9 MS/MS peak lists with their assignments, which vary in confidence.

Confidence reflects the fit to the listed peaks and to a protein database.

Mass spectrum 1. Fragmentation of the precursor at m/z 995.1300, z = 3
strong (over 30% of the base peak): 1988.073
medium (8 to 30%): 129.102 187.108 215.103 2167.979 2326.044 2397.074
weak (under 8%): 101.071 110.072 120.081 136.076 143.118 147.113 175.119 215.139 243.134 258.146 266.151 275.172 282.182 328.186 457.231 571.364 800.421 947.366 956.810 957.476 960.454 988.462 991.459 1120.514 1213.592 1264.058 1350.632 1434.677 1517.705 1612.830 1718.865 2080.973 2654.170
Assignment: DVLEEASASTAC(cam)NSLSENNMKEDLVQK selected as M+1
Assignment confidence: 75%
Alternative assignments: DVLEEASASTAC(cam)N(deam)SLSENNMKEDLVQK (confidence 10%)
Measured neutral mass: 2982.368 Da (M+1 peak)
Ions assigned (first sequence): 101.071: Q immonium | 129.102: y1-H2O | 147.113: y1 | 187.108: a2 | 215.103: b2 | 258.146: y2-NH3 | 275.172: y2 | 328.186: b3 | 457.231: b4 | 1434.677: y12 | 2080.973: y18 | 2167.979: y19 | 2326.044: y21 | 2397.074: y22

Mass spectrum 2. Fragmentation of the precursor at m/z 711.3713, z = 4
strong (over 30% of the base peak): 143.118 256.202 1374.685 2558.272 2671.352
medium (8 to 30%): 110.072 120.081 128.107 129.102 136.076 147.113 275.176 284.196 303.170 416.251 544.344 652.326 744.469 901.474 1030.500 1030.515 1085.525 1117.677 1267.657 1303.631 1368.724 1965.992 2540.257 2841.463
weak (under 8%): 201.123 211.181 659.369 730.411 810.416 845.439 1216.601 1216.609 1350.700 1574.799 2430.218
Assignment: GAPGRFVYTALNEPTIDYGFQRLQK selected as M+1
Assignment confidence: 25%
Measured neutral mass: 2841.456 Da (M+1 peak)
Ions assigned: 120.081: F immonium | 129.102: y1-H2O | 136.076: Y immonium | 147.113: y1 | 275.176: y2 | 1085.525: b20++ | 1267.657: y10 | 1350.700: y11-H2O | 1368.724: y11 | 1574.799: b15 | 1965.992: b18 | 2841.463: p

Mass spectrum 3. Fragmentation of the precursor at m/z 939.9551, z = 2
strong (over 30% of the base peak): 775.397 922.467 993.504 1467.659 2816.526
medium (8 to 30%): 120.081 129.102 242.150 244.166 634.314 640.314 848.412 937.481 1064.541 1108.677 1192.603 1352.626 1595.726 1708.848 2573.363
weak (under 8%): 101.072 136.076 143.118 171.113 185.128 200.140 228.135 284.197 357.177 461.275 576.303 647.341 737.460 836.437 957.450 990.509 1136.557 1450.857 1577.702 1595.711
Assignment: GLLQDC(cam)QAAFGAADLYR(+10)
Assignment confidence: 99%
PTMs: carbamidomethylation on C6 and a heavy SILAC label on R17; Elemental formula: C75[13C]6H125N19[15N]4O26S; Measured neutral mass: 1877.896 Da
Ions assigned: 101.072: Q immonium | 120.081: F immonium | 136.076: Y immonium | 143.118: a2 | 171.113: b2 | 185.128: y1 | 242.150: int(LQ) | 284.197: b3 | 357.177: int(LQD) | 461.275: y3 | 576.303: y4 | 647.341: y5 | 775.397: y7 | 922.467: y8 | 957.450: b9 | 993.504: y9 | 1064.541: y10 | 1192.603: y11 | 1352.626: y12 | 1467.659: y13 | 1577.702: y14-H2O | 1595.711: y14

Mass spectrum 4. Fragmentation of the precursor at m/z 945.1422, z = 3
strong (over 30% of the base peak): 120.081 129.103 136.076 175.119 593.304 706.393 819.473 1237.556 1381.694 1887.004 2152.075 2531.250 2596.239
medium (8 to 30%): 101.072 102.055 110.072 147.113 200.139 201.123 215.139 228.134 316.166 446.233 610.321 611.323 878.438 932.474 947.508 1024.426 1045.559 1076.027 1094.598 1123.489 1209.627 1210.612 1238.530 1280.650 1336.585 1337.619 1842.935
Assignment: LKMEEYDDVNVLTADFQLLFNNAK selected as M+3
Assignment confidence: 95%
PTMs: none; Elemental formula: C127H196N30O41S; Measured neutral mass: 2832.405 Da (M+3 peak)
Ions assigned: 101.072: Q immonium | 102.055: E immonium | 120.081: F immonium | 129.103: y1-H2O | 136.076: Y immonium | 147.113: y1 | 200.139: y2-H2O | 201.123: y2-NH3 | 215.139: int(LT) | 316.166: b5++ | 446.233: y4 | 593.304: y5 | 706.393: y6 | 819.473: y7 | 1024.426: b8 | 1094.598: y9 | 1123.489: b9 | 1209.627: y10 | 1237.556: b10 | 1280.650: y11 | 1336.585: b11 | 1381.694: y12 | 2596.239: b22-NH3

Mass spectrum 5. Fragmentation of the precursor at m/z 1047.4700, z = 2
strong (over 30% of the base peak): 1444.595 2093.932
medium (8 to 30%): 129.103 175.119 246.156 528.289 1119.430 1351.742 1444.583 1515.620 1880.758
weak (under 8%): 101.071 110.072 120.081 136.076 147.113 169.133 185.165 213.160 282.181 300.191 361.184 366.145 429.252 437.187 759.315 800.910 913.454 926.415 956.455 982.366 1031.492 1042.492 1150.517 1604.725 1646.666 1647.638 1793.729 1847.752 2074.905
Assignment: LVSFMAPIDHC(cam)TMNDDAR selected as M+1
Assignment confidence: 99%
PTMs: carbamidomethylation on C11; Elemental formula: C87H137N25O29S3; Measured neutral mass: 2092.925 Da (M+1 peak)
Ions assigned: 110.072: H immonium | 120.081: F immonium | 175.119: y1 | 185.165: a2 | 213.160: b2 | 246.156: y2 | 282.181: b3-H2O | 300.191: b3 | 361.184: y3 | 366.145: int(SFM) | 429.252: b4-H2O | 437.187: int(SFMA) | 982.366: y8 | 1119.430: y9 | 1444.595: y12 | 1515.620: y13 | 1646.666: y14 | 1793.729: y15 | 1847.752: b16 | 1880.758: y16

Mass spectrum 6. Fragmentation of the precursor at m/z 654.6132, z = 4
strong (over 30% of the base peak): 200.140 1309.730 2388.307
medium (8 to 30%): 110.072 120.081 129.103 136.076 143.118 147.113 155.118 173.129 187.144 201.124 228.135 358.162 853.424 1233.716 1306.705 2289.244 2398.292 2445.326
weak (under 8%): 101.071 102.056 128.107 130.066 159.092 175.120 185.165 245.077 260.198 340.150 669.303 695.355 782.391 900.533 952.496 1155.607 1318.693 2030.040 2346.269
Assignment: (cam)-GIVTEQGLREEIPHVLQYHVLK
Assignment confidence: 40%
Measured neutral mass: 2614.424 Da
Ions assigned: 101.071: Q immonium | 102.056: E immonium | 110.072: H immonium | 129.103: y1-H2O | 136.076: Y immonium | 147.113: y1 | 173.129: int(VT-CO) | 200.140: a2 | 201.124: int(VT) | 228.135: b2 | 260.198: y2 | 900.533: y7 | 1233.716: y10 | 2289.244: y19 | 2388.307: y20

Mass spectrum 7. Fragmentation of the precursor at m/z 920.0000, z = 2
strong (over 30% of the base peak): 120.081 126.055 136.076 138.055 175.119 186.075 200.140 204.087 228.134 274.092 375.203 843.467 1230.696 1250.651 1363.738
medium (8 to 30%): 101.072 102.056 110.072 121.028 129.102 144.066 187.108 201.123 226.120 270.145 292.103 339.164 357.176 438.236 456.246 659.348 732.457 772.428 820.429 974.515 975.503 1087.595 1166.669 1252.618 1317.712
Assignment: SVSTVLYLMALQELNR selected as M+2
Assignment confidence: 98%
PTMs: none; Elemental formula: C81H137N21O25S; Measured neutral mass: 1837.985 Da (M+2 peak)
Ions assigned: 101.072: Q immonium | 102.056: E immonium | 136.076: Y immonium | 175.119: y1 | 187.108: b2 | 357.176: b4-H2O | 456.246: b5-H2O | 659.348: y5 | 772.428: y6 | 843.467: y7 | 974.515: y8 | 1087.595: y9 | 1250.651: y10 | 1363.738: y11

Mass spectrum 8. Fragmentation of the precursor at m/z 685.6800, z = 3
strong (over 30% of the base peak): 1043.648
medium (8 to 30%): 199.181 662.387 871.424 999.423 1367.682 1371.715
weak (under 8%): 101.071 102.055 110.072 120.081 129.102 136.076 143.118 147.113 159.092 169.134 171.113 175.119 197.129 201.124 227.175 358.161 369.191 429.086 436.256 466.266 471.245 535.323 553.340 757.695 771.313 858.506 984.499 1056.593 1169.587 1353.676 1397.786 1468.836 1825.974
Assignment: SR(+10)EDGTDVEPTPVPVPSPR(+10)
Assignment confidence: 90%
PTMs: a heavy SILAC label on R2 and a heavy SILAC label on R19; Elemental formula: C74[13C]12H139N17[15N]8O32; Measured neutral mass: 2054.018 Da
Ions assigned: 102.055: E immonium | 466.266: y4 | 662.387: y6 | 771.313: b7 | 858.506: y8 | 984.499: y18++ | 999.423: b9

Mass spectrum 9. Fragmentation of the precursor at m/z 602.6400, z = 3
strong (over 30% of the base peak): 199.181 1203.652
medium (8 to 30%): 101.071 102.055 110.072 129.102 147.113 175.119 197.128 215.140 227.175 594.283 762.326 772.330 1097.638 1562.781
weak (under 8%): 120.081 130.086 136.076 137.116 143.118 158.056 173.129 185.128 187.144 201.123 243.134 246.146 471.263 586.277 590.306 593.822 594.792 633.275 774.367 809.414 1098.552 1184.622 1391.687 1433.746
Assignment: ELENVC(cam)KDKVNSLEK selected as M+1
Assignment confidence: 55%
Alternative assignments: ELEN(deam)VC(cam)KDKVNSLEK (confidence 15%)
Measured neutral mass: 1804.898 Da (M+1 peak)
Ions assigned (first sequence): 102.055: a1 | 129.102: y1-H2O | 130.086: y1-NH3 | 147.113: y1 | 215.140: a2 | 243.134: b2 | 590.306: y5 | 1433.746: y12 | 1562.781: y13

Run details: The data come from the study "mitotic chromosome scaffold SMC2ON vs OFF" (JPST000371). Sample from Gallus gallus. The proteins underwent trypsin digestion. Recorded on LTQ Orbitrap Velos.